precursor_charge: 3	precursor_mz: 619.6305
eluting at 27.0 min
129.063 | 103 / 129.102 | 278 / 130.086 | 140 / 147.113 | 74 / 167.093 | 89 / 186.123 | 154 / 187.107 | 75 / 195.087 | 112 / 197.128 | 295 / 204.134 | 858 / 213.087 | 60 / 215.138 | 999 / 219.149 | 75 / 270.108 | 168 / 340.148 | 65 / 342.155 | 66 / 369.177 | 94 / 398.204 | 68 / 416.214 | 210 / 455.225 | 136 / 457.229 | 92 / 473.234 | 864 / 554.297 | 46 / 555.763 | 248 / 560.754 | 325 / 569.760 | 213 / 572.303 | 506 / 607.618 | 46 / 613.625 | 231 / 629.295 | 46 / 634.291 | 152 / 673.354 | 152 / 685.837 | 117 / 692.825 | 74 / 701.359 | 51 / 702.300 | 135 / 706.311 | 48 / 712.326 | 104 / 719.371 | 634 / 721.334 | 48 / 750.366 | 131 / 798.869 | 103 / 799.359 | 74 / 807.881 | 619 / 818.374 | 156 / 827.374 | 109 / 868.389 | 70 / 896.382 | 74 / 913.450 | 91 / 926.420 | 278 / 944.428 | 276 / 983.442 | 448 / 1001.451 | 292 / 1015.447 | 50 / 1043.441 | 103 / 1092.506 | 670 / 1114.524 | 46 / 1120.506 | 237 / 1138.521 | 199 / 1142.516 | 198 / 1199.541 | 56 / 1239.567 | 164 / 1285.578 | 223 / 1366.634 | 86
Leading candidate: EIDESRVDGHFVGPDGK
Conf.: 0.99
Calculated mass: 1855.8701 Da | Matched intensity: 81% | Species: Sordaria macrospora | Order not shown by the fragments: E1-I2, S5-D8, P14-D15
Interpreted peaks:
- 129.102: y1-H2O
- 130.086: y1-NH3
- 147.113: y1
- 167.093: int GH-CO
- 186.123: y2-H2O
- 187.107: y2-NH3
- 195.087: int GH
- 204.134: y2
- 213.087: int PD
- 215.138: a2
- 270.108: int GPD
- 340.148: b3-H2O
- 342.155: int GHF
- 369.177: int VGPD
- 398.204: y4-H2O
- 416.214: y4
- 455.225: y5-H2O
- 457.229: y9^2
- 473.234: y5
- 554.297: y6-H2O
- 555.763: y11-NH3^2
- 560.754: b10-H2O^2
- 569.760: b10^2
- 572.303: y6
- 613.625: parent-H2O^3
- 634.291: b11-H2O^2
- 685.837: y13^2
- 692.825: b12^2
- 701.359: y7-H2O
- 712.326: b6-H2O
- 719.371: y7
- 721.334: b13^2
- 750.366: y14^2
- 798.869: y15-H2O^2
- 799.359: y15-NH3^2
- 807.881: y15^2
- 818.374: b15-H2O^2
- 827.374: b15^2
- 913.450: y9
- 926.420: b8-H2O
- 944.428: b8
- 983.442: b9-H2O
- 1001.451: b9
- 1120.506: b10-H2O
- 1285.578: b11
- 1366.634: b12-H2O

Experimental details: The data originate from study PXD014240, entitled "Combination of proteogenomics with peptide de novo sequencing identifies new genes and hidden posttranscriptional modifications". The sample was sourced from Sordaria macrospora. Sample details: strain: R19027 (wild type); genotype: wild type; genome: PRJNA391581; material: mycelium; time: 7 days; medium: BMM liquid medium; method: trypsin digestion, pH 8. The digesting enzyme was trypsin.